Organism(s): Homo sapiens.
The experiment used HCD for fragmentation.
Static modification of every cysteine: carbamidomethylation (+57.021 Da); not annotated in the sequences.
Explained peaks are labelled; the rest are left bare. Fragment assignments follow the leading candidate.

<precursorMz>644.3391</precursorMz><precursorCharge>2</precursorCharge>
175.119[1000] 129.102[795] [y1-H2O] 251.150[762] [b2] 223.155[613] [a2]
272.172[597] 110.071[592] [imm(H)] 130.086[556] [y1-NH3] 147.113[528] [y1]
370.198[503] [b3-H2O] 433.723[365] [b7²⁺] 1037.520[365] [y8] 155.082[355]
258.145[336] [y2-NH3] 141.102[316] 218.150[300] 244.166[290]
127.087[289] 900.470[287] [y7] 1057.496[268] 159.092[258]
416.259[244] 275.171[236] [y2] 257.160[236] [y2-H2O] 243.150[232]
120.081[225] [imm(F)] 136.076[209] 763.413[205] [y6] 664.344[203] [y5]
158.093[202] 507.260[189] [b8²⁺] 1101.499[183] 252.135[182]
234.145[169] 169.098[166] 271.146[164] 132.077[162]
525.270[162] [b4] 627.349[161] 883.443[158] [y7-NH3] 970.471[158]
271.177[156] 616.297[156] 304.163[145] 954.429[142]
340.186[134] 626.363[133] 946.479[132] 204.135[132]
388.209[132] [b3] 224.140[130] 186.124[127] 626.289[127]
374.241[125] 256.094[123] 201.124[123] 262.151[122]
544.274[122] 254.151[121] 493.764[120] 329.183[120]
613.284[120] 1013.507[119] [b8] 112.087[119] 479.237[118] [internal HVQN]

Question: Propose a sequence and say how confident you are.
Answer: HLHHVQNFQK
Match probability: 99%
Alternative assignments: none